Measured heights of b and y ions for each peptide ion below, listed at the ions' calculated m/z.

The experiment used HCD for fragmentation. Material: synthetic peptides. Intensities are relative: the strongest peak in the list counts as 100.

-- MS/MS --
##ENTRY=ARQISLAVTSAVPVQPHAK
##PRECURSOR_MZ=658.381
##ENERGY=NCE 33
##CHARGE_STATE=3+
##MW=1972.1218
147.113:12 "y1"
355.209:4 "y3"
370.724:14 "b7(2+)"
388.724:18 "y7(2+)"
420.259:16 "b8(2+)"
438.259:3 "y8(2+)"
452.262:38 "y4"
470.782:8 "b9(2+)"
580.320:5 "y5"
669.404:9 "b6"
679.389:6 "y6"
740.441:39 "b7"
776.441:100 "y7"
839.510:22 "b8"
875.510:13 "y8"
940.557:4 "b9"
946.547:7 "y9"
1033.579:8 "y10"
1098.627:22 "b11"
1134.627:4 "y11"
1197.695:8 "b12"

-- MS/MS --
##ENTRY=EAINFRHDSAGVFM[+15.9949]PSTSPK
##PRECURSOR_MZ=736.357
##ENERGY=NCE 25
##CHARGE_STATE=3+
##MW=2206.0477
201.087:27 "b2"
244.166:27 "y2"
331.198:13 "y3"
455.721:27 "y8(2+)"
492.238:27 "b8(2+)"
535.754:27 "b9(2+)"
571.273:40 "b10(2+)"
599.784:73 "b11(2+)"
616.330:100 "y6"
649.318:93 "b12(2+)"
670.314:7 "y13(2+)"
722.852:40 "b13(2+)"
763.365:33 "y7"
796.370:47 "b14(2+)"
816.894:7 "y15(2+)"
890.428:13 "y16(2+)"
910.434:80 "y8"
947.449:47 "y17(2+)"
1003.991:27 "y18(2+)"
1009.502:13 "y9"
1066.524:33 "y10"
1137.561:13 "y11"
1224.593:13 "y12"
1297.628:13 "b12"

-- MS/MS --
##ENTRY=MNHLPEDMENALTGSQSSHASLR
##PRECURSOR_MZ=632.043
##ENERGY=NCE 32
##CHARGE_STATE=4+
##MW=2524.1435
175.119:28 "y1"
288.203:2 "y2"
292.169:2 "y5(2+)"
375.235:9 "y3"
377.523:2 "y11(3+)"
379.201:4 "y7(2+)"
383.150:23 "b3"
419.182:9 "b7(2+)"
446.272:14 "y4"
484.702:4 "b8(2+)"
486.746:12 "y9(2+)"
496.234:30 "b4"
515.257:48 "y10(2+)"
549.223:5 "b9(2+)"
565.781:100 "y11(2+)"
583.331:14 "y5"
593.286:3 "b5"
606.245:9 "b10(2+)"
622.323:46 "y12(2+)"
641.763:12 "b11(2+)"
657.842:11 "y13(2+)"
670.363:14 "y6"
714.863:12 "y14(2+)"
722.329:6 "b6"
757.395:26 "y7"
779.384:4 "y15(2+)"
837.356:17 "b7"
885.454:12 "y8"
968.396:13 "b8"
972.486:9 "y9"
1029.507:14 "y10"
1097.439:7 "b9"
1130.555:11 "y11"
1243.639:2 "y12"
1282.519:5 "b11"

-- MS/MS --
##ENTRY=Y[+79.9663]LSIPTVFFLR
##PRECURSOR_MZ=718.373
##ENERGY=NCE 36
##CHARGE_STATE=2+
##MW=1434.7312
175.119:15 "y1"
288.203:3 "y2"
357.121:22 "b2"
435.271:4 "y3"
440.258:3 "y7(2+)"
444.153:21 "b3"
582.340:4 "y4"
681.408:3 "y5"
782.456:3 "y6"
879.509:100 "y7"
992.593:3 "y8"
1079.625:19 "y9"

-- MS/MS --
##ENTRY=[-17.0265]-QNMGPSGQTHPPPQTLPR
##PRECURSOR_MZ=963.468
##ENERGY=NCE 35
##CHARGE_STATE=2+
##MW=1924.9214
175.119:4 "y1"
272.172:7 "y2"
357.123:3 "b3"
385.256:3 "y3"
414.144:10 "b4"
486.303:2 "y4"
511.211:2 "b10(2+)"
521.793:1 "y9(2+)"
598.229:4 "b6"
664.857:1 "y12(2+)"
711.415:7 "y6"
756.900:2 "y14(2+)"
783.309:1 "b8"
785.410:2 "y15(2+)"
808.468:20 "y7"
884.357:5 "b9"
905.520:100 "y8"
1021.416:7 "b10"
1042.579:9 "y9"
1143.627:6 "y10"
1271.686:1 "y11"
1328.707:2 "y12"
1415.739:2 "y13"

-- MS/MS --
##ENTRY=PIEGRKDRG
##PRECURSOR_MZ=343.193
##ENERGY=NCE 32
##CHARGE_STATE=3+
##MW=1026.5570
211.144:2 "b2"
232.140:21 "y2"
316.185:7 "y5(2+)"
344.696:48 "y6(2+)"
347.167:7 "y3"
409.217:49 "y7(2+)"
465.759:100 "y8(2+)"
475.262:16 "y4"

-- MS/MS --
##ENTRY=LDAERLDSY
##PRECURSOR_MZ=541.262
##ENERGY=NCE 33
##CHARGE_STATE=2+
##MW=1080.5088
182.081:100 "y1"
229.118:89 "b2"
269.113:21 "y2"
300.155:4 "b3"
585.299:31 "b5"
698.383:2 "b6"
782.368:18 "y6"
813.410:25 "b7"
853.405:94 "y7"
900.442:16 "b8"
968.432:83 "y8"

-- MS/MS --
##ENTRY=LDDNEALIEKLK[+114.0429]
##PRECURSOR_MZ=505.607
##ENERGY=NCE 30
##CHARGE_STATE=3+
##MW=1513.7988
229.118:18 "b2"
261.156:22 "y1"
344.145:6 "b3"
372.734:14 "y5(2+)"
374.240:30 "y2"
429.276:2 "y6(2+)"
458.188:9 "b4"
502.335:36 "y3"
529.316:2 "y8(2+)"
587.231:34 "b5"
631.377:100 "y4"
658.268:48 "b6"
744.461:85 "y5"
771.352:14 "b7"
857.545:30 "y6"
928.583:11 "y7"
1057.625:2 "y8"
1141.573:2 "b10"

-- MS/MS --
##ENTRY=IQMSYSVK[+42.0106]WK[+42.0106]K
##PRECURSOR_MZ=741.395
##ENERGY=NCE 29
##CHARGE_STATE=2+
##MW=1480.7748
147.113:7 "y1"
242.150:81 "b2"
317.218:15 "y2"
373.190:6 "b3"
460.222:3 "b4"
503.298:24 "y3"
511.787:2 "y7(2+)"
673.403:28 "y4"
684.853:3 "y10(2+)"
772.472:12 "y5"
859.504:34 "y6"
1022.567:26 "y7"
1109.599:55 "y8"
1240.639:100 "y9"
1368.698:3 "y10"

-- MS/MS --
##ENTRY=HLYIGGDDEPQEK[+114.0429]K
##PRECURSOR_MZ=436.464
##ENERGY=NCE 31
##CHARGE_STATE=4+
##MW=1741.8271
147.113:18 "y1"
251.150:49 "b2"
292.663:5 "b5(2+)"
372.206:49 "y5(2+)"
389.251:19 "y2"
414.214:100 "b3"
436.727:10 "y6(2+)"
518.293:17 "y3"
527.298:19 "b4"
551.754:7 "y8(2+)"
584.319:12 "b5"
608.776:3 "y10(2+)"
641.341:6 "b6"
646.352:10 "y4"
743.405:64 "y5"
756.367:3 "b7"
871.394:4 "b8"
987.474:2 "y7"

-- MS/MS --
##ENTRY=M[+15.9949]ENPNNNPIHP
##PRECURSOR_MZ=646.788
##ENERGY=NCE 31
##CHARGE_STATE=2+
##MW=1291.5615
277.085:81 "b2"
391.128:60 "b3"
451.728:21 "y8(2+)"
508.749:47 "y9(2+)"
577.309:64 "y5"
602.224:5 "b5"
691.352:17 "y6"
716.267:11 "b6"
805.395:12 "y7"
902.448:100 "y8"
1016.491:50 "y9"
1145.533:6 "y10"

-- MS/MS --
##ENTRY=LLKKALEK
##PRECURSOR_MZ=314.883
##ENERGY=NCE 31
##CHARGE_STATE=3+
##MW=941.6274
147.113:55 "y1"
242.186:14 "b4(2+)"
276.155:25 "y2"
358.737:34 "y6(2+)"
389.239:27 "y3"
415.279:52 "y7(2+)"
460.277:60 "y4"
554.402:7 "b5"
588.372:100 "y5"
716.466:29 "y6"

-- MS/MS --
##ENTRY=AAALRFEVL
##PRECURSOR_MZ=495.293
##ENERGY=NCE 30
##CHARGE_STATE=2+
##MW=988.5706
132.102:44 "y1"
143.081:39 "b2"
214.119:12 "b3"
231.170:20 "y2"
327.203:2 "b4"
380.211:11 "b7(2+)"
429.745:2 "b8(2+)"
483.304:8 "b5"
630.372:3 "b6"
663.382:13 "y5"
759.415:100 "b7"
776.466:24 "y6"
847.504:75 "y7"
858.483:58 "b8"
918.541:11 "y8"